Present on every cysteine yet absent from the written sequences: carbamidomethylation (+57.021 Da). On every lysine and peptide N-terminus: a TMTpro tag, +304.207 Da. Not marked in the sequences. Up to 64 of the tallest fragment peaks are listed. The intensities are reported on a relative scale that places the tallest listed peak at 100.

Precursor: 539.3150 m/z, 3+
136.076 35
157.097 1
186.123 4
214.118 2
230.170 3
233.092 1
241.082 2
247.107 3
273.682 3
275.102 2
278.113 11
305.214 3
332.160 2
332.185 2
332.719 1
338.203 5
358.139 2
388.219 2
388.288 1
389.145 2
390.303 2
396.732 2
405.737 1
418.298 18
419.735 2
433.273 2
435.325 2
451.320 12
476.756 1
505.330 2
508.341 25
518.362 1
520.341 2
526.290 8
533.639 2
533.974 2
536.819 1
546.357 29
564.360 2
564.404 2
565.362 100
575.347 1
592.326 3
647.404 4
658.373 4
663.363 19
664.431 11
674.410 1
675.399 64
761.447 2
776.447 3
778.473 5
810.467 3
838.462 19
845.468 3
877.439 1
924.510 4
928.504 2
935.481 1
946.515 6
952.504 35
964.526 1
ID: LQEYNVGGK - 0.99
Theoretical neutral mass: 1614.9227 Da
Precursor mass error: +0.3 ppm
Explained intensity: 80%
From protein: Large proline-rich protein BAG6 (BAG6, P46379)
Position in protein: 72-80
Species: Homo sapiens
Observed mass: 1614.923 Da
Order not shown by the fragments: none
What each peak is: 136.076 (imm. Y) | 157.097 (VG internal) | 186.123 (NV-CO internal) | 214.118 (NV internal) | 278.113 (YN internal) | 305.214 (cleaved tag) | 332.719 (y4++) | 390.303 (a1) | 418.298 (b1) | 451.320 (y1) | 508.341 (y2) | 518.362 (a2) | 533.639 (parent-NH3+++) | 533.974 (parent-NH3+++ 13C) | 546.357 (b2) | 565.362 (y3) | 647.404 (a3) | 658.373 (b3-NH3) | 664.431 (y4) | 675.399 (b3) | 761.447 (y5-NH3) | 778.473 (y5) | 810.467 (a4) | 838.462 (b4) | 924.510 (y6-NH3) | 935.481 (b5-NH3) | 952.504 (b5)

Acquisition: Sample source (organism): Homo sapiens. Conditions of this sample: strain: GSC456; material: glioblastoma stem cells; health: glioblastoma; fraction: 04. Digestion enzyme: trypsin. Run on Orbitrap Fusion Lumos, fragmented with HCD.